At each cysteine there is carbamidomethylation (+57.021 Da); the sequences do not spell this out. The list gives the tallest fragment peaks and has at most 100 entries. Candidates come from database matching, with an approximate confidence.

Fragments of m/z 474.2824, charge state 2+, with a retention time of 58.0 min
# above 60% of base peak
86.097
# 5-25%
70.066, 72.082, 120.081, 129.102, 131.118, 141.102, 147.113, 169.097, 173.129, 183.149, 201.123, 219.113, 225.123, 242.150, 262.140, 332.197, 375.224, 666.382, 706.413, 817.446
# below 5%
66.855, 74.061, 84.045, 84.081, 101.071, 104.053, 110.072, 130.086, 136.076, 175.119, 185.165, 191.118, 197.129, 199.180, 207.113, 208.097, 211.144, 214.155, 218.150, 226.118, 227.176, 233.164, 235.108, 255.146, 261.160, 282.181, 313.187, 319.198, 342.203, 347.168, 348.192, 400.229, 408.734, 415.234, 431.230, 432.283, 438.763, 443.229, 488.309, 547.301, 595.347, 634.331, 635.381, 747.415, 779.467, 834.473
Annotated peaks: 147.11 [y1 +K]; 262.14 [y2 +D]; 375.22 [y3 +L]; 488.31 [y4 +L]; 635.38 [y5 +F]; 706.41 [y6 +A]; 834.47 [y7 +Q]; 242.15 [b2 +LQ]; 313.19 [b3 +A]; 129.10 [y1-H2O]; 130.09 [y1-NH3]; 817.45 [y7-NH3]; 408.73 [y7-H2O++]; 225.12 [b2-NH3]; 443.23 [b4-NH3]; 214.16 [a2]; 191.12 [int(AF-CO)]; 199.18 [int(LL-CO)]; 219.11 [int(AF)]; 227.18 [int(LL)]; 233.16 [int(FL-CO)]; 261.16 [int(FL)]; 332.20 [int(AFL)]; 342.20 [int(LLD)]; 84.05 [Imm-Q-NH3]; 84.08 [Imm-K-NH3]; 86.10 [Imm-L/I]; 101.07 [Imm-Q]; 120.08 [Imm-F]
Putative IDs:
1) LQAFLLDK [firm, 99%]
PTMs: none
Theoretical neutral mass: 946.5488 Da
Matched intensity: 61%
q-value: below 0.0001
Species: Myxococcus xanthus

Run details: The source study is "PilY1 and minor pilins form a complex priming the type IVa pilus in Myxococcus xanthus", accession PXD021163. The sample is from Myxococcus xanthus DK 1622. Sample details: strain: DK1622 derivative. Digestion: trypsin. Acquired on Q Exactive.